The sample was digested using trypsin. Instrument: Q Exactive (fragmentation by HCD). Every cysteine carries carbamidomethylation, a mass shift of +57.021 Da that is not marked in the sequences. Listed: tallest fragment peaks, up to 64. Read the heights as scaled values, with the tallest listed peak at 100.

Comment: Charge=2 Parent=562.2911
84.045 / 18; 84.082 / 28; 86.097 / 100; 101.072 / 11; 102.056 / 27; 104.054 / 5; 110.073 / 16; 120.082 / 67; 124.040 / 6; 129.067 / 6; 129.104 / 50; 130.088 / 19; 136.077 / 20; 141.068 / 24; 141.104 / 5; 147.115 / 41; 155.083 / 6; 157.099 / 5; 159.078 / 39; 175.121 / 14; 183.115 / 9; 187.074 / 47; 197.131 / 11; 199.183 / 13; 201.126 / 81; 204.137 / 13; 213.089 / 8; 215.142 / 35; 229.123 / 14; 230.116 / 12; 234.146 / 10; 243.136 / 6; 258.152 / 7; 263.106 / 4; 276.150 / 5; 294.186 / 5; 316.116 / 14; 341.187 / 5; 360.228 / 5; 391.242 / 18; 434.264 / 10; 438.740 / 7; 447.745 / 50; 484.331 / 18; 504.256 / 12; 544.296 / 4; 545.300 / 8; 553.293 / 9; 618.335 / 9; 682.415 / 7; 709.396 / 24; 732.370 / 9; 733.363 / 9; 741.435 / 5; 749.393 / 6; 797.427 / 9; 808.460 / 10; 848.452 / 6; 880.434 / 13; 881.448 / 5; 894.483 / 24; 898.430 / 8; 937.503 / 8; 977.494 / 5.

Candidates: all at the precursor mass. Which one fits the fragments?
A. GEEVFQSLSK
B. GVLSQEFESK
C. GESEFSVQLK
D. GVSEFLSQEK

A, which is GEEVFQSLSK.

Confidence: 0.99
Ions assigned: 86.097 -> imm L/I, 120.082 -> imm F, 129.104 -> y1-H2O+, 187.074 -> b2+, 147.115 -> y1+, 159.078 -> a2+, 84.082 -> imm K-NH3, 102.056 -> imm E, 709.396 -> y6+, 130.088 -> y1-NH3+, 84.045 -> imm E-H2O, 316.116 -> b3+, 101.072 -> imm Q, 234.146 -> y2+, 434.264 -> y4+, 808.460 -> y7+, 553.293 -> prec-H2O++, 545.300 -> y5-NH3+, 937.503 -> y8+